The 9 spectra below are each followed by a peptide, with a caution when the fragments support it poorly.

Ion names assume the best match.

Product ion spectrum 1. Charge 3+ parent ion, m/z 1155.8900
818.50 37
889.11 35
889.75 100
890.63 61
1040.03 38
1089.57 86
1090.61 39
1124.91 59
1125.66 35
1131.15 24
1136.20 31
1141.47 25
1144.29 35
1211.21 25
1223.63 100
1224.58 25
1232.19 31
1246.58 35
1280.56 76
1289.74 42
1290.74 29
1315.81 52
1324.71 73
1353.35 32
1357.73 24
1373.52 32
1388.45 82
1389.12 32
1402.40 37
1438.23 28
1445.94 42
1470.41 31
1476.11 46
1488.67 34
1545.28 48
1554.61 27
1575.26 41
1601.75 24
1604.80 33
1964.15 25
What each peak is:
1131.15  y22^2
1223.63  y24^2
1280.56  y25^2
1388.45  y28^2
1445.94  y29^2
1232.19  b24^2
1601.75  y16-H2O
Putative peptide: IFSEVDGASNGQGELKDVDDVEASLATAN(+0.98)TAVNK
Confidence in the match: 20%
Other candidates: IFSEVDGASNGQGELKDVDDVEASLATANTAVN(+0.98)K (20%); IFSEVDGASN(+0.98)GQGELKDVDDVEASLATANTAVNK (10%); IFSEVDGASNGQ(+0.98)GELKDVDDVEASLATANTAVNK (10%)
Too few site-determining ions to place the modification firmly.

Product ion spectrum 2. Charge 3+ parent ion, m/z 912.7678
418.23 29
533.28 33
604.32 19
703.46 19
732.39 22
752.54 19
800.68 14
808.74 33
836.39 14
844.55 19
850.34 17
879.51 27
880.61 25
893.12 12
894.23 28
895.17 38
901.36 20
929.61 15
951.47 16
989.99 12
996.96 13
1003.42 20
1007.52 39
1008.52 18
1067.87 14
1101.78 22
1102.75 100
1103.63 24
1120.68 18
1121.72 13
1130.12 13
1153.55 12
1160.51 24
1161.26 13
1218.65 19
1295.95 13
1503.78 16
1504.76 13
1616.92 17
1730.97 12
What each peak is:
418.23  y4
533.28  y5
732.39  y7
879.51  y8
1007.52  y10
1120.68  y11
703.46  b8
1160.51  b13
1503.78  b16
752.54  b16^2
1616.92  b17
808.74  b17^2
894.23  b19^2
929.61  b20^2
1003.42  b21^2
1102.75  b23^2
1295.95  b27^2
604.32  y6 or b7
1008.52  y10 iso1
1121.72  y11 iso1
1504.76  b16 iso1
Putative peptide: SVSSAGDVN(+0.98)GDGLDDLIIGAFQADPSSK
Confidence in the match: 80%

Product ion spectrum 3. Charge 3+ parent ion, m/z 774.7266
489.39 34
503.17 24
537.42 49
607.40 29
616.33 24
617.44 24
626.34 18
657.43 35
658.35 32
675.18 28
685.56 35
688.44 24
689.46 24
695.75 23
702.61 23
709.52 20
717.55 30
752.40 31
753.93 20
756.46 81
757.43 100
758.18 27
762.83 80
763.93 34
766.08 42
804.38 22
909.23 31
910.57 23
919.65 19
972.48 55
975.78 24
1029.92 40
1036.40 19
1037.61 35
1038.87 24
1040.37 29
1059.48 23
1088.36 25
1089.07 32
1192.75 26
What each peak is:
489.39  y4
688.44  y6
972.48  y10
1059.48  y11
616.33  y13^2
702.61  y15^2
1038.87  y21^2
657.43  b6
756.46  b7
919.65  b8
607.40  y13-H2O^2
752.40  b16-H2O^2
Putative peptide: VM(+15.99)PTLVVYTAN(+0.98)GSGGGLAQNDIK
Confidence in the match: 85%
Mods: oxidation on M2 and deamidation on N11 | Matched intensity: 30%

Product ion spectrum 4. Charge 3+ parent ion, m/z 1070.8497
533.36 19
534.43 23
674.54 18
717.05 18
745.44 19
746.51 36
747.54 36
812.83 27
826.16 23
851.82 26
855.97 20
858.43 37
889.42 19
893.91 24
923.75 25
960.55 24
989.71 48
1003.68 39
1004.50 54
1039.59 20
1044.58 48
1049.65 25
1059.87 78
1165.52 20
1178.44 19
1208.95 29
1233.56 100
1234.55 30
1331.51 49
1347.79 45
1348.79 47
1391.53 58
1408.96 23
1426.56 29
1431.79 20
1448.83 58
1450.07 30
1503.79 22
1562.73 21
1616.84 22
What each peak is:
533.36  y5
747.54  y7
1003.68  y9
1347.79  y12
1448.83  y13
1004.50  y27^3
745.44  b7
858.43  b8
1044.58  b10
989.71  b18^2
1431.79  y13-NH3
923.75  b17-H2O^2
674.54  y12^2 or b6
1233.56  y22^2 or y11
1348.79  y12 iso1
Putative peptide: ISN(+0.98)DKDALGENDNDFLTNTEQQTITATLK
Confidence in the match: 50%
Other candidates: ISNDKDALGENDN(+0.98)DFLTNTEQQTITATLK (10%); ISNDKDALGEN(+0.98)DNDFLTNTEQQTITATLK (10%)
Too few site-determining ions to place the modification firmly.

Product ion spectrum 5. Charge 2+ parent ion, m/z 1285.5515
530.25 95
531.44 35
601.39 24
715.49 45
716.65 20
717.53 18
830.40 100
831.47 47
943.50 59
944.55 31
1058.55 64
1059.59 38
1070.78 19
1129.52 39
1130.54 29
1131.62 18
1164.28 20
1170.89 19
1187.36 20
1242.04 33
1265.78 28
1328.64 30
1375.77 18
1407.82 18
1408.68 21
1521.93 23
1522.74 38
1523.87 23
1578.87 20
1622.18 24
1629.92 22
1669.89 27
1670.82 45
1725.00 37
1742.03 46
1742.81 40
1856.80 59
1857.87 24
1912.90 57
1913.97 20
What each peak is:
530.25  y4
601.39  y5
830.40  y7
943.50  y8
1058.55  y9
1129.52  y10
1407.82  y12
1522.74  y13
1669.89  y14
1912.90  y17
1070.78  y19^2
1170.89  y21^2
715.49  y6 or b7
531.44  y4 iso1
831.47  y7 iso1
944.55  y8 iso1
1059.59  y9 iso1
1130.54  y10 iso1
1523.87  y13 iso1
1913.97  y17 iso1
Putative peptide: VMAEINGGEFN(+0.98)DYADIDNAPEER
Confidence in the match: 80%
Other candidates: VMAEINGGEFNDYADIDN(+0.98)APEER (5%)
Too few site-determining ions to place the modification firmly.

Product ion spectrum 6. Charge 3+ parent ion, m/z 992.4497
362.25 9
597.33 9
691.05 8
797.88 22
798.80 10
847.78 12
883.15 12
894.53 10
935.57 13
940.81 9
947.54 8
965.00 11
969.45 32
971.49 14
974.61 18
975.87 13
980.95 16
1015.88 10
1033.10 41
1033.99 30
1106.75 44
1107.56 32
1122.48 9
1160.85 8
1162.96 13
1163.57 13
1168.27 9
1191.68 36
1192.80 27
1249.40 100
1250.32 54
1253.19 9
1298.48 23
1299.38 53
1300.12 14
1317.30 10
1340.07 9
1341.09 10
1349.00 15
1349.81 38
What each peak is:
797.88  y16^2
883.15  y18^2
940.81  y19^2
1033.10  y22^2
1106.75  y23^2
1162.96  y24^2
1191.68  y25^2
1249.40  y26^2
1298.48  y27^2
1349.00  y28^2
362.25  b3-H2O
1015.88  b21-H2O^2
847.78  y17^2 or b18^2
Putative peptide: M(+15.99)MTVN(+0.98)GLFGAGDAVGGTPHAFSSGSFTEGR
Confidence in the match: 30%
Other candidates: MM(+15.99)TVN(+0.98)GLFGAGDAVGGTPHAFSSGSFTEGR (30%)
Too few site-determining ions to place the modification firmly.

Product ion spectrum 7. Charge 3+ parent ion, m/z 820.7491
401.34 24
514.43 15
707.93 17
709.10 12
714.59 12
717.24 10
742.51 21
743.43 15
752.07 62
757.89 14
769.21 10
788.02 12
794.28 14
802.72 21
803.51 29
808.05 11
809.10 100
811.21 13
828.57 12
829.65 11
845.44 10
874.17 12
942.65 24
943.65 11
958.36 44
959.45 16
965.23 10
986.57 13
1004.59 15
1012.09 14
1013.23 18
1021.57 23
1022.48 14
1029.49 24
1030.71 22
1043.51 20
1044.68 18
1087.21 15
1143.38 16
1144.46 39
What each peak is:
401.34  y3
514.43  y4
714.59  y6
828.57  y7
752.07  y14^2
986.57  y18^2
1144.46  y21^2
845.44  b8
958.36  b9
1029.49  b10
874.17  b17^2
1087.21  b21^2
808.05  b16-H2O^2
1021.57  b20-H2O^2
959.45  b9 iso1
Putative peptide: ATSNDKNNIANGDTTN(+0.98)NSLIIIR
Confidence in the match: 40%
Other candidates: ATSNDKNNIANGDTTNN(+0.98)SLIIIR (30%); ATSNDKNNIAN(+0.98)GDTTNNSLIIIR (25%)
Too few site-determining ions to place the modification firmly.

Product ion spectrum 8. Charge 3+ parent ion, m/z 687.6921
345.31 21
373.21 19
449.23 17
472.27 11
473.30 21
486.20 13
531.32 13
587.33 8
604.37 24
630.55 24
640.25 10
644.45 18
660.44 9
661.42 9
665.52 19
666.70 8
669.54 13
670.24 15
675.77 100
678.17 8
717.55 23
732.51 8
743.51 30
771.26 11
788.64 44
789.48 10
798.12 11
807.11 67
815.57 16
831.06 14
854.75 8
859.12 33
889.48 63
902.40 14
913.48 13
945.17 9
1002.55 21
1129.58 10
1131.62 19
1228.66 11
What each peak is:
345.31  y3
531.32  y5
644.45  y6
743.51  y7
913.48  y9
665.52  y13^2
807.11  y16^2
449.23  b4
732.51  b7
815.57  b16^2
859.12  b17^2
798.12  y16-H2O^2
Putative peptide: STEMPSVMN(+0.98)GLGIVIVSTPK
Confidence in the match: 85%
Mods: deamidation on N9 | Matched intensity: 33%

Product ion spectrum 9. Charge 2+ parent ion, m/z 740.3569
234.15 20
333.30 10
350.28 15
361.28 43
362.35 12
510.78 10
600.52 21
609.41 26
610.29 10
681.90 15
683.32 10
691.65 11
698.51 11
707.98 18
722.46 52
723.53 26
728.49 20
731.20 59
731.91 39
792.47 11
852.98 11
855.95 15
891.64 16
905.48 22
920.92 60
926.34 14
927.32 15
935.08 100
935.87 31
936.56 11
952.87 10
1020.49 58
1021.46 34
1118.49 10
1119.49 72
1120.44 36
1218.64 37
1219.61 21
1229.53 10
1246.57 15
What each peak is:
905.48  y8
1020.49  y9
510.78  y9^2
1119.49  y10
1218.64  y11
683.32  y12^2
361.28  b3
1118.49  b10
1246.57  b11
1229.53  b11-NH3
333.30  a3
234.15  y2 or a2
731.20  p-H2O^2
1021.46  y9 iso1
1120.44  y10 iso1
1219.61  y11 iso1
Putative peptide: NFVVDNNN(+0.98)SIQSK
Confidence in the match: 40%
Other candidates: NFVVDNN(+0.98)NSIQSK (30%); NFVVDN(+0.98)NNSIQSK (25%)
Too few site-determining ions to place the modification firmly.

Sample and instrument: Species listed for the study: Bathymodiolus thermophilus and Bathymodiolus azoricus. The sample: material: gill tissue. Protease used: trypsin. The fragment scans are low resolution (about ±0.5 m/z).